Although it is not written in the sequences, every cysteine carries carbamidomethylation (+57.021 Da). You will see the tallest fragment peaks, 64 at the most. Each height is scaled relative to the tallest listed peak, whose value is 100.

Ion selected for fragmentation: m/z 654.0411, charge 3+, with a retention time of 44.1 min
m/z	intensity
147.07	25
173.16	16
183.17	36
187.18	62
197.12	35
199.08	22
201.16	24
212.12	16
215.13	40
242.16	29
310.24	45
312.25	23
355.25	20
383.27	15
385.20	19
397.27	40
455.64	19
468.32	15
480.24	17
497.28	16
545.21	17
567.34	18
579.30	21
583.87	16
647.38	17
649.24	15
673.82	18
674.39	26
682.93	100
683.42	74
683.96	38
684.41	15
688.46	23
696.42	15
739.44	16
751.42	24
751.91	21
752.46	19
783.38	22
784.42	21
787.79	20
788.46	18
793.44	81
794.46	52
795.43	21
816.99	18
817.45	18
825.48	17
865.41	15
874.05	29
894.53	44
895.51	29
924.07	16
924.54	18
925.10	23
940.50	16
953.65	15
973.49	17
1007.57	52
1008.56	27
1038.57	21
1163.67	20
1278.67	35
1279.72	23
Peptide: ITLLQLDGVLTPEEYKK
Estimated probability: 99%
PTMs: none
Share of listed intensity explained: 43%
Backbone bonds with an ion: 11 of 16
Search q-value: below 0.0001
Protein: Exosome complex component Rrp41 (rrp41, A9A5C9)
Precursor neutral mass: 1959.101 Da
Ion assignments:
* 147.07 = y1
* 187.18 = a2
* 197.12 = b2-H2O
* 215.13 = b2
* 310.24 = b3-H2O
* 397.27 = y6^2+
* 468.32 = b9-H2O^2+
* 567.34 = y4
* 696.42 = y5
* 751.42 = y13-H2O^2+
* 793.44 = y6
* 794.46 = y6 isotope
* 816.99 = y14^2+
* 894.53 = y7
* 895.51 = y7 isotope
* 924.07 = y16^2+
* 953.65 = b9
* 1007.57 = y8
* 1008.56 = y8 isotope
* 1163.67 = y10
* 1278.67 = y11
* 1279.72 = y11 isotope

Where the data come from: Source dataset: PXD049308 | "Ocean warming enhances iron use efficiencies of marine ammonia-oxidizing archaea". This sample is of Nitrosopumilus maritimus SCM1 origin. Recorded for this sample: strain: SCM1; material: whole cells; medium: trace metal clean medium with 1 mM ammonia. Proteolysis: trypsin. Spectra from Orbitrap Fusion. Fragments were measured at unit resolution, so match them within 0.5 m/z.